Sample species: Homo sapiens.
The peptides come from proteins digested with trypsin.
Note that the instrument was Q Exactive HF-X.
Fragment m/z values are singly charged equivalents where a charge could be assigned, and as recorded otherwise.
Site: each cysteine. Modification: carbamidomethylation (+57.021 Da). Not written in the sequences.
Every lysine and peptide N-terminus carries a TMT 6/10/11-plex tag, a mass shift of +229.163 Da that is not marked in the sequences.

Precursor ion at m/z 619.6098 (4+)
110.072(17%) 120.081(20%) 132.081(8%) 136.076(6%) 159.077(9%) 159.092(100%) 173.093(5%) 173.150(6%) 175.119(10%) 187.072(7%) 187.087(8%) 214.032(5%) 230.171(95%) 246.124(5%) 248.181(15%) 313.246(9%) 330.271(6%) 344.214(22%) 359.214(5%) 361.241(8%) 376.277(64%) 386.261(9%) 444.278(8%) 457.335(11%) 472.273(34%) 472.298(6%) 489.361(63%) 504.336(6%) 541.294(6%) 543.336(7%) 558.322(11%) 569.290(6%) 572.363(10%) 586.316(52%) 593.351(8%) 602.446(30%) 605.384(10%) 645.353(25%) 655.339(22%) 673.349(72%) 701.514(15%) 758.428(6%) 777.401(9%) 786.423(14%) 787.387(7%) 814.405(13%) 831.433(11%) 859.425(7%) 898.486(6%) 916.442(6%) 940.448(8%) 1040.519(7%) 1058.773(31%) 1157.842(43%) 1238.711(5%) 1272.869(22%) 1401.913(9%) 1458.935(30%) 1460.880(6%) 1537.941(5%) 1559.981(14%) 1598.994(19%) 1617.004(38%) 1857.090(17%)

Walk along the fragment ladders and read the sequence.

The precursor has m/z 619.6098 and charge 4+, which gives a neutral mass of 2474.410 Da.

The y ladder begins at 19.018 (water plus a proton) and is read from the C-terminus:
y1 376.277: +357.259 = K(+229.16)
y2 489.361: +113.084 = L/I
y3 602.446: +113.085 = L/I
y4 701.514: +99.068 = V
y5 1058.773: +357.259 = K(+229.16)
y6 1157.842: +99.069 = V
y7 1272.869: +115.027 = D
y8 1401.913: +129.044 = E
y9 1458.935: +57.022 = G
y10 1559.981: +101.046 = T
y11 1617.004: +57.023 = G
Taking the last y ion from MH+ leaves 858.41 = an unread stretch

b ions: N-terminus first, starting mass one proton (1.007):
b1 344.214: +343.207 = N with the terminal +229.16
b2 472.273: +128.059 = Q
b3 586.316: +114.043 = N
b4 673.349: +87.033 = S
b5 859.425: +186.076 = W
b6 916.442: +57.017 = G

NQNSWGTGEDVKVILK matches; calculated mass 2474.410 Da. The mass differences alone cannot distinguish L from I.

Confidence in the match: 0.99
Peak assignments:
* 159.08 = int. GT
* 159.09 = imm W
* 187.07 = int. GE
* 230.17 = cleaved tag
* 344.21 = b1
* 376.28 = y1
* 444.28 = a2
* 457.34 = int. VK
* 472.27 = b2
* 489.36 = y2
* 558.32 = a3
* 569.29 = b3-17
* 572.36 = int. DVK
* 586.32 = b3
* 602.45 = y3
* 645.35 = a4
* 655.34 = b4-18
* 673.35 = b4
* 701.51 = y4
* 831.43 = a5
* 859.43 = b5
* 916.44 = b6
* 1058.77 = y5
* 1157.84 = y6
* 1272.87 = y7
* 1401.91 = y8
* 1458.94 = y9
* 1559.98 = y10
* 1598.99 = y11-18
* 1617.00 = y11